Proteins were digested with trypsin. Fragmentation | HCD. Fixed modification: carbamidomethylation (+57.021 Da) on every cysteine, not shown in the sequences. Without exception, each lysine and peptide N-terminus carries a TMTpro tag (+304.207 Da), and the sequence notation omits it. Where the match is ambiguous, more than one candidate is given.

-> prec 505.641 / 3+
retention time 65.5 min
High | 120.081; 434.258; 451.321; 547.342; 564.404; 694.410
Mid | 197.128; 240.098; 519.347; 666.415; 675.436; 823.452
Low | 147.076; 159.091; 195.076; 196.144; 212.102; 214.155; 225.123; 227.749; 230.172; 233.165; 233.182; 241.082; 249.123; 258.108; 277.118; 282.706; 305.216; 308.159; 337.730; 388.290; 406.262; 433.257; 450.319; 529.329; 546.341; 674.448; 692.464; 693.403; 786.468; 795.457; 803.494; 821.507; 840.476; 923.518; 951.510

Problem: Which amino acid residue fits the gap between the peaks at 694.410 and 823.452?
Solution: It works out to 129.042, which fits glutamate (E) (residue mass 129.043).

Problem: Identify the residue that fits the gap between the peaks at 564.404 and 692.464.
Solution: The observed gap, 128.060, agrees with the residue mass of glutamine (Q), 128.059.

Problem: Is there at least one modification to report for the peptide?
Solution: No, nothing to report.

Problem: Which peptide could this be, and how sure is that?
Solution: ELFEQLK - 0.98

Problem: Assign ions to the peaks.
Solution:
451.321  y1
564.404  y2
282.706  y2²⁺
692.464  y3
821.507  y4
434.258  b1
547.342  b2
694.410  b3
823.452  b4
951.510  b5
675.436  y3-NH3
803.494  y4-H2O
529.329  b2-H2O
406.262  a1
519.347  a2
666.415  a3
795.457  a4
923.518  a5
240.098  internal EQ-H2O
249.123  internal FE-CO
258.108  internal EQ
277.118  internal FE
120.081  imm F
305.216  cleaved tag

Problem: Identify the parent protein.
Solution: GON-4-like protein (GON4L, Q3T8J9), residues 649 to 655 (not unique: other genes encoding it, 1).